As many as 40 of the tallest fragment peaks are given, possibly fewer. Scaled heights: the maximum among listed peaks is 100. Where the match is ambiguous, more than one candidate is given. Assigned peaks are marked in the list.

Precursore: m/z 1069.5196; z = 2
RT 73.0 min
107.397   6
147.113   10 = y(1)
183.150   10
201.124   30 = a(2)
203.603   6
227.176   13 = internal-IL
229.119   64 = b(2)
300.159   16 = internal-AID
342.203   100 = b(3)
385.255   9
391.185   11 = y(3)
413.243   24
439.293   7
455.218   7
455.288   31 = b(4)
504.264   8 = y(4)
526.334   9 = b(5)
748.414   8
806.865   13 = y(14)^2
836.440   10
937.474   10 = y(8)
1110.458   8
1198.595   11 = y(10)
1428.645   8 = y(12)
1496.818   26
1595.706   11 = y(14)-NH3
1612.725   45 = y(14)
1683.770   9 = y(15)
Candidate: DILLAPSDDFNTNFAIDEK, 99%
Chemical formula: C95H144N22O34 | Intensity explained: 77% | Cleavages seen: 10 of 18 | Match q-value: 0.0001 | Measured neutral mass: 2137.025 Da

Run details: The sample was sourced from Saccharomyces cerevisiae. Conditions of this sample: material: mitochondria; genotype: fmp40 deletion; method: Orbitrap Exploris 480, DDA positive mode. Protein cleavage by trypsin. Fragmentation was carried out by HCD.